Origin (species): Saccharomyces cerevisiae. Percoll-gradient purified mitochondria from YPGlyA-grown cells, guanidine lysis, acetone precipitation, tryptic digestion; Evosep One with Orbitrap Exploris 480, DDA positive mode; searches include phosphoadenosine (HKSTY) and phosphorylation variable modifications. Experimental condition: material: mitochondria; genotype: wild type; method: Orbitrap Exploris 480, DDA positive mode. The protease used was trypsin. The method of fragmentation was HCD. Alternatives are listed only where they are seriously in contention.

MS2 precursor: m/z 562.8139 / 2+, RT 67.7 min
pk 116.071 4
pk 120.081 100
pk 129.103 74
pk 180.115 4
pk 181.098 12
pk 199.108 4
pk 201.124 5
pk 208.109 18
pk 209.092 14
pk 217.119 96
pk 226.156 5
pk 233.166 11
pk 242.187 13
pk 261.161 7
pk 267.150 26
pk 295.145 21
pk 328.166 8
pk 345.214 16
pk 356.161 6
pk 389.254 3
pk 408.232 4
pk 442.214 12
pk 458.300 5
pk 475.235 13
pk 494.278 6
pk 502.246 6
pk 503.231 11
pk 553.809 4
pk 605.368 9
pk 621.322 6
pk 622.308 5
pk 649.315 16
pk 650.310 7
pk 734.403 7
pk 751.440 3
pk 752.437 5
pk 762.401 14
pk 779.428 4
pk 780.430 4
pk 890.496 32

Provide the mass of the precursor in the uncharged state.
The m/z less the proton mass (1.00728), all multiplied by 2, is 1123.613 Da.

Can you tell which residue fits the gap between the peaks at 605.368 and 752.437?
Observed 147.069, residue mass 147.068, matched to phenylalanine (F).

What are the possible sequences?
QPFFFLKPT (0.99)

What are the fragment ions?
y2+ = 217.119, y3+ = 345.214, y4+ = 458.300, y5+ = 605.368, y6+ = 752.437, y2-H2O+ = 199.108, b2-H2O+ = 208.109, b2-NH3+ = 209.092, b3-NH3+ = 356.161, b4-H2O+ = 502.246, b4-NH3+ = 503.231, b5-H2O+ = 649.315, b6-H2O+ = 762.401, b7-H2O+ = 890.496, b8-H2O++ = 494.278, parent-H2O++ = 553.809, int(KP) = 226.156, int(FL-CO) = 233.166, int(LK) = 242.187, int(FL) = 261.161, int(FF-CO) = 267.150, int(FF) = 295.145, int(FLK) = 389.254, int(FFL) = 408.232, int(FFF) = 442.214, Imm-F = 120.081

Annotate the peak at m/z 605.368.
For m/z 605.368, the assignment is y5+: the last 5 residues (FLKPT), charge 1+.

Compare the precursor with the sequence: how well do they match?
m/z (calc) = 562.8106; error = +5.9 ppm.